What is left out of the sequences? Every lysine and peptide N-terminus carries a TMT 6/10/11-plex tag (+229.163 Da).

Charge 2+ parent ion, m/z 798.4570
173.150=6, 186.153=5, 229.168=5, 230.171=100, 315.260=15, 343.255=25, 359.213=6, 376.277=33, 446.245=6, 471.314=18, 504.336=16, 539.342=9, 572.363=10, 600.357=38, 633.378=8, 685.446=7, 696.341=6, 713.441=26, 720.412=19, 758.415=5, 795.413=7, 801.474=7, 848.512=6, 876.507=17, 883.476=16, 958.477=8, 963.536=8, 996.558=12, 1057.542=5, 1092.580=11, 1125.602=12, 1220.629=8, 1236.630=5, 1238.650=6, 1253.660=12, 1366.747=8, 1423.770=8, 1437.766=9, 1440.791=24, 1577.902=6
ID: LQELYSEQK
Chance of being right: 0.99
PTMs: only the fixed ones | Elemental formula: C66[13C]8H120N14[15N]2O22 | Calculated mass: 1594.8972 Da | Share of listed intensity explained: 75% | Backbone bonds with an ion: 8 of 8 | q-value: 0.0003
Assignments:
| m/z | ion |
|---|---|
| 230.17 | whole tag |
| 600.36 | b3 |
| 376.28 | y1 |
| 713.44 | b4 |
| 343.26 | b1 |
| 720.41 | y4 |
| 471.31 | b2 |
| 876.51 | b5 |
| 883.48 | y5 |
| 504.34 | y2 |
| 315.26 | a1 |
| 996.56 | y6 |
| 1253.66 | y8 |
| 1125.60 | y7 |
| 1092.58 | b7 |
| 572.36 | a3 |
| 963.54 | b6 |
| 633.38 | y3 |
| 1220.63 | b8 |
| 685.45 | a4 |
| 848.51 | a5 |
| 1236.63 | y8-NH3 |

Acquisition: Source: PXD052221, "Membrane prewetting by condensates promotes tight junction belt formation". This sample is of Canis lupus familiaris origin. Sample conditions: strain: MDCK-II. Enzyme used for proteolysis: trypsin. Spectra were acquired on Orbitrap Fusion Lumos.